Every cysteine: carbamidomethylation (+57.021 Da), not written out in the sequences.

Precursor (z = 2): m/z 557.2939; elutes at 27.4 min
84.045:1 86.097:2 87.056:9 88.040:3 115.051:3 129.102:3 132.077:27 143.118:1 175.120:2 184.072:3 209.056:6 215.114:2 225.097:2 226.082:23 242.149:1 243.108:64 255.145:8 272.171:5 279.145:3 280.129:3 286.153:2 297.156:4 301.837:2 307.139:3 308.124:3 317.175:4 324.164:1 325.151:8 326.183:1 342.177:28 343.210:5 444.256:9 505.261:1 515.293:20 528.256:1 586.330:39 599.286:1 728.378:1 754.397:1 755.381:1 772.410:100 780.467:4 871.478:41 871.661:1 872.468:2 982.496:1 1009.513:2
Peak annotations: 175.120 -> y1 | 272.171 -> y2 | 343.210 -> y3 | 444.256 -> y4 | 515.293 -> y5 | 586.330 -> y6 | 772.410 -> y7 | 871.478 -> y8 | 243.108 -> b2 | 342.177 -> b3 | 528.256 -> b4 | 255.145 -> y2-NH3 | 326.183 -> y3-NH3 | 754.397 -> y7-H2O | 755.381 -> y7-NH3 | 225.097 -> b2-H2O | 226.082 -> b2-NH3 | 324.164 -> b3-H2O | 325.151 -> b3-NH3 | 87.056 -> a1 | 215.114 -> a2 | 286.153 -> internal VW | 84.045 -> imm(Q-NH3)
Likeliest peptide: NQVWAATAPR (confidence 99%)
Chemical formula: C49H76N16O14 | Calculated mass: 1112.5727 Da | Precursor error: +0.5 ppm | Intensity explained: 82% | Backbone bonds with an ion: 8 of 9 | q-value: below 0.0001 | Protein: Uncharacterized protein (SMACR_07498, A0A8S8ZW88) | Location: 293-302 | Neutral mass: 1112.573 Da

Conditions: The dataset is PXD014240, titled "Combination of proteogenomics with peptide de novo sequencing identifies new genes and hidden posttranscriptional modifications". The sample analysed here came from Sordaria macrospora. Experimental condition: strain: R19027 (wild type); genotype: wild type; genome: PRJNA391581; material: mycelium; time: 7 days; medium: BMM liquid medium; method: trypsin digestion, pH 8. enzyme=trypsin.